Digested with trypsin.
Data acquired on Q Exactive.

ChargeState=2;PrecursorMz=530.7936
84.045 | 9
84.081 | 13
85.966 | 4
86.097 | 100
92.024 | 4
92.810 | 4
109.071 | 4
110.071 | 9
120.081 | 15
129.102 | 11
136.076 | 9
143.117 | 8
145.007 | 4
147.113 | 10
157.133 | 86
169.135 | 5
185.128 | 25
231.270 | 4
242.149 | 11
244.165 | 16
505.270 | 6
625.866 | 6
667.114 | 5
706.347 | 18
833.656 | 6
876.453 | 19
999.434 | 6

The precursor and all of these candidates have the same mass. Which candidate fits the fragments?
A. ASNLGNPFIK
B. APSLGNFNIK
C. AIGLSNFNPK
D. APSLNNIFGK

The answer is C, AIGLSNFNPK. Ion types: b and y; matched: 1 for A, 1 for B, 7 for C and 1 for D.

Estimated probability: 0.99
Peak identities: 147.113: y1 +K; 244.165: y2 +P; 505.270: y4 +FN; 706.347: y6 +SN; 876.453: y8 +GL; 185.128: b2 +AI; 242.149: b3 +G; 129.102: y1-H2O; 157.133: a2; 84.081: imm. K-NH3; 86.097: imm. L/I; 120.081: imm. F